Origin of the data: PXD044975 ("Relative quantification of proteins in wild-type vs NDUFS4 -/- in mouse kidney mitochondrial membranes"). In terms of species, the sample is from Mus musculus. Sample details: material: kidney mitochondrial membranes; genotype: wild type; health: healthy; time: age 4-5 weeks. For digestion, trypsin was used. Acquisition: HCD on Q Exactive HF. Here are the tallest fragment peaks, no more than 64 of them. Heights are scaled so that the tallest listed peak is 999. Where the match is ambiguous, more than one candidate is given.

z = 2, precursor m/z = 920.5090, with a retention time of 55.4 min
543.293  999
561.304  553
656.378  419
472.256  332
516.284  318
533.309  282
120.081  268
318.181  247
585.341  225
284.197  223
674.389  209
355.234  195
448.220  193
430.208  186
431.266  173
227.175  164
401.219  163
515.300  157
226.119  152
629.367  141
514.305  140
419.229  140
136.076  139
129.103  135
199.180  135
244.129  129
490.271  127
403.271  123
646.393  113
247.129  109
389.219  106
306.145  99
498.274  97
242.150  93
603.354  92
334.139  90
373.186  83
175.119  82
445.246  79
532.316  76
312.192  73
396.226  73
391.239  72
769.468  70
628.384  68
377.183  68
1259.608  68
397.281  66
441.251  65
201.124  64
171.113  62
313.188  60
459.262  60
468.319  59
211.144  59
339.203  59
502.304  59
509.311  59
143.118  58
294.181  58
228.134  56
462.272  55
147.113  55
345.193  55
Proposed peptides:
  IIQLLVQEEDLEEIR 90%
Mods: none
Precursor error: +2.4 ppm
Explained intensity: 8%
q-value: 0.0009
Measured neutral mass: 1839.003 Da
Residues whose order the peaks leave open: V6-I14
Ion assignments:
543.293  999 n/a
561.304  553 n/a
656.378  419 n/a
472.256  332 n/a
516.284  318 n/a
533.309  282 n/a
120.081  268 n/a
318.181  247 n/a
585.341  225 n/a
284.197  223 n/a
674.389  209 n/a
355.234  195 b3
448.220  193 n/a
430.208  186 n/a
431.266  173 n/a
227.175  164 b2
401.219  163 n/a
515.300  157 n/a
226.119  152 n/a
629.367  141 n/a
514.305  140 n/a
419.229  140 n/a
136.076  139 n/a
129.103  135 n/a
199.180  135 a2
244.129  129 n/a
490.271  127 n/a
403.271  123 n/a
646.393  113 n/a
247.129  109 n/a
389.219  106 n/a
306.145  99 n/a
498.274  97 n/a
242.150  93 n/a
603.354  92 n/a
334.139  90 n/a
373.186  83 n/a
175.119  82 y1
445.246  79 n/a
532.316  76 n/a
312.192  73 n/a
396.226  73 n/a
391.239  72 n/a
769.468  70 n/a
628.384  68 n/a
377.183  68 n/a
1259.608  68 y10
397.281  66 n/a
441.251  65 n/a
201.124  64 n/a
171.113  62 n/a
313.188  60 n/a
459.262  60 n/a
468.319  59 b4
211.144  59 n/a
339.203  59 n/a
502.304  59 n/a
509.311  59 n/a
143.118  58 n/a
294.181  58 n/a
228.134  56 n/a
462.272  55 n/a
147.113  55 n/a
345.193  55 n/a